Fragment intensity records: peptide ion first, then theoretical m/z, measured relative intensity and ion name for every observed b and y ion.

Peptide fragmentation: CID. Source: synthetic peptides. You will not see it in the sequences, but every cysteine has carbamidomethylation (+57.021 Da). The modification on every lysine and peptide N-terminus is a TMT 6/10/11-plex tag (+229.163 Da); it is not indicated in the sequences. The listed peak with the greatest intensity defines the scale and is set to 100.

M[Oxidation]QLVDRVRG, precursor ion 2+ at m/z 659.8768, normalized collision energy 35
331.209 2 y(3)
377.206 2 b(1)
471.778 4 y(8)++
487.310 100 y(4)
505.264 2 b(2)
544.310 2 b(7)++
602.337 9 y(5)
618.348 9 b(3)
622.361 91 b(8)++
717.417 2 b(4)
814.489 2 y(7)
832.444 69 b(5)

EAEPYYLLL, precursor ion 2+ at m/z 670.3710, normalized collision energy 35
245.186 25 y(2)
358.270 8 y(3)
521.333 33 y(4)
559.292 25 b(3)
656.345 8 b(4)
781.449 8 y(6)
819.409 17 b(5)
982.472 75 b(6)
1095.556 100 b(7)

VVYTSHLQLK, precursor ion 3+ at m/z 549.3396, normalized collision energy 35
329.239 2 b(1)
365.755 2 y(4)++
376.276 35 y(1)
428.307 3 b(2)
434.284 14 y(5)++
458.758 100 b(6)++
477.800 3 y(6)++
489.360 55 y(2)
515.300 56 b(7)++
528.324 30 y(7)++
579.329 71 b(8)++
591.370 2 b(3)
617.418 74 y(3)
635.871 22 b(9)++
659.390 5 y(9)++
692.418 6 b(4)
730.502 31 y(4)
779.450 29 b(5)
916.509 8 b(6)

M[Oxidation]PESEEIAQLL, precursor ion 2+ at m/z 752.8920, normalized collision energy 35
377.206 20 b(1)
444.282 20 y(4)
948.418 80 b(6)
1061.502 100 b(7)
1132.539 60 b(8)
1260.598 40 b(9)

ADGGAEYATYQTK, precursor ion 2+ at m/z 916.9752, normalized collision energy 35
301.207 5 b(1)
376.276 13 y(1)
416.234 64 b(2)
473.256 6 b(3)
477.323 16 y(2)
530.277 8 b(4)
601.314 15 b(5)
605.382 19 y(3)
616.822 1 y(8)++
730.357 49 b(6)
768.445 27 y(4)
869.493 31 y(5)
893.420 25 b(7)
940.530 27 y(6)
964.457 22 b(8)
1065.505 14 b(9)
1103.593 38 y(7)
1228.568 6 b(10)
1232.636 11 y(8)
1303.673 4 y(9)
1356.627 17 b(11)
1360.695 6 y(10)
1417.716 100 y(11)
1457.675 7 b(12)
1532.743 12 y(12)

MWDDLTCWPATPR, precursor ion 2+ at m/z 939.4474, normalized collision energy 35
272.172 2 y(2)
361.211 18 b(1)
373.219 2 y(3)
541.309 25 y(5)
547.290 9 b(2)
662.317 85 b(3)
727.389 17 y(6)
759.346 5 y(12)++
777.344 100 b(4)
887.419 13 y(7)
890.428 18 b(5)
988.467 16 y(8)
991.476 10 b(6)
1101.551 83 y(9)
1151.506 16 b(7)
1216.578 72 y(10)
1331.605 16 y(11)
1337.586 22 b(8)
1505.675 5 b(10)
1517.684 21 y(12)
1606.723 5 b(11)
1703.776 3 b(12)

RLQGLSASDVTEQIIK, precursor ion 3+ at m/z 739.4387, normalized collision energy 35
376.276 23 y(1)
386.271 2 b(1)
399.263 1 b(5)++
442.779 2 b(6)++
478.298 3 b(7)++
489.360 55 y(2)
499.355 1 b(2)
521.814 3 b(8)++
530.334 2 y(7)++
579.327 96 b(9)++
602.444 26 y(3)
627.414 2 b(3)
628.862 15 b(10)++
679.385 19 b(11)++
710.398 1 y(11)++
743.907 7 b(12)++
795.451 2 y(13)++
797.519 3 b(5)
807.936 100 b(13)++
859.545 11 y(5)
864.478 71 b(14)++
921.020 20 b(15)++
955.589 2 b(7)
960.593 12 y(6)
1042.621 2 b(8)
1059.661 10 y(7)
1157.648 6 b(9)
1256.716 5 b(10)
1357.764 2 b(11)
1486.806 2 b(12)

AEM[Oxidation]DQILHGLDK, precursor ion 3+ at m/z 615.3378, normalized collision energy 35
301.207 1 b(1)
376.276 31 y(1)
399.737 73 y(5)++
430.250 3 b(2)
456.279 15 y(6)++
491.303 28 y(2)
512.821 4 y(7)++
576.851 27 y(8)++
577.285 13 b(3)
592.303 64 b(8)++
604.387 20 y(3)
620.813 4 b(9)++
661.408 100 y(4)
677.355 22 b(10)++
692.312 21 b(4)
707.882 3 y(10)++
734.869 22 b(11)++
772.403 2 y(11)++
798.467 40 y(5)
820.371 17 b(5)
911.551 7 y(6)
933.455 24 b(6)
1046.539 37 b(7)

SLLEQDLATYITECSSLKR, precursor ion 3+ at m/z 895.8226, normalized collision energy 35
317.202 10 b(1)
366.750 2 y(4)++
410.266 6 y(5)++
430.286 22 b(2)
490.281 23 y(6)++
532.377 6 y(2)
543.370 37 b(3)
554.803 5 y(7)++
605.327 9 y(8)++
645.461 15 y(3)
661.869 6 y(9)++
672.413 43 b(4)
732.493 9 y(4)
743.400 20 y(10)++
793.924 22 y(11)++
800.472 37 b(5)
819.525 10 y(5)
829.443 28 y(12)++
885.985 100 y(13)++
915.498 75 b(6)
943.498 26 y(14)++
979.556 27 y(6)
1007.527 37 y(15)++
1028.583 26 b(7)
1072.049 22 y(16)++
1099.620 27 b(8)
1108.598 15 y(7)
1128.591 42 y(17)++
1185.133 11 y(18)++
1200.667 15 b(9)
1209.646 37 y(8)
1256.174 56 b(18)++
1322.730 22 y(9)
1363.731 4 b(10)
1476.815 5 b(11)
1485.793 8 y(10)
1577.862 2 b(12)
1586.841 4 y(11)
1657.878 3 y(12)
1706.905 4 b(13)
1770.962 2 y(13)

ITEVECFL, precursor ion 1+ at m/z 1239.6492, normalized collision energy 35
444.302 1 b(2)
568.244 5 y(4)
573.345 4 b(3)
672.413 3 b(4)
796.355 57 y(6)
801.456 4 b(5)
897.402 40 y(7)
961.486 23 b(6)
1108.555 100 b(7)

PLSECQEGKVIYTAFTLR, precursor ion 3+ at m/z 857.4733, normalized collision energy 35
288.203 1 y(2)
327.223 1 b(1)
354.706 3 y(6)++
389.251 2 y(3)
440.307 13 b(2)
527.339 8 b(3)
536.319 6 y(4)
542.313 2 y(9)++
607.356 6 y(5)
656.382 17 b(4)
708.404 15 y(6)
720.942 9 y(10)++
744.400 78 b(9)++
749.453 79 y(11)++
793.934 100 b(10)++
813.974 17 y(12)++
816.412 12 b(5)
850.476 3 b(11)++
871.467 23 y(7)
878.004 6 y(13)++
932.008 35 b(12)++
944.471 10 b(6)
958.019 30 y(14)++
982.532 18 b(13)++
984.551 30 y(8)
1018.050 22 b(14)++
1022.540 13 y(15)++
1066.056 39 y(16)++
1073.513 27 b(7)
1083.620 23 y(9)
1091.585 16 b(15)++
1122.598 13 y(17)++
1130.535 11 b(8)
1142.108 9 b(16)++
1198.650 29 b(17)++
1440.878 1 y(10)
1487.793 1 b(9)
1497.899 3 y(11)
1626.942 1 y(12)

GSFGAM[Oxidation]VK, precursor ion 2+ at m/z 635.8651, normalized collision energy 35
287.192 22 b(1)
347.212 3 y(4)++
374.224 40 b(2)
375.723 13 y(5)++
376.276 100 y(1)
449.257 1 y(6)++
475.344 51 y(2)
492.773 5 y(7)++
521.292 55 b(3)
578.314 34 b(4)
649.351 55 b(5)
693.417 13 y(4)
750.438 51 y(5)
796.386 52 b(6)
895.455 43 b(7)
897.507 27 y(6)
984.539 16 y(7)

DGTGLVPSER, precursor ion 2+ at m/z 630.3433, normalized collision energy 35
304.162 1 y(2)
345.197 24 b(1)
391.194 1 y(3)
402.219 5 b(2)
429.738 1 y(8)++
458.248 1 y(9)++
488.246 34 y(4)
503.266 8 b(3)
560.288 8 b(4)
587.315 10 y(5)
673.372 44 b(5)
700.399 4 y(6)
757.420 15 y(7)
772.440 100 b(6)
858.468 7 y(8)
915.489 42 y(9)
956.525 4 b(8)
1085.568 25 b(9)

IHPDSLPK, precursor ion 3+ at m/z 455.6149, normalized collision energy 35
237.168 21 y(2)++
293.710 1 y(3)++
343.254 2 b(1)
346.700 26 b(4)++
376.276 11 y(1)
390.216 34 b(5)++
394.739 3 y(5)++
443.266 31 y(6)++
473.328 100 y(2)
480.313 31 b(2)
495.285 1 b(7)++
586.413 3 y(3)
673.445 9 y(4)
779.425 1 b(5)
892.509 5 b(6)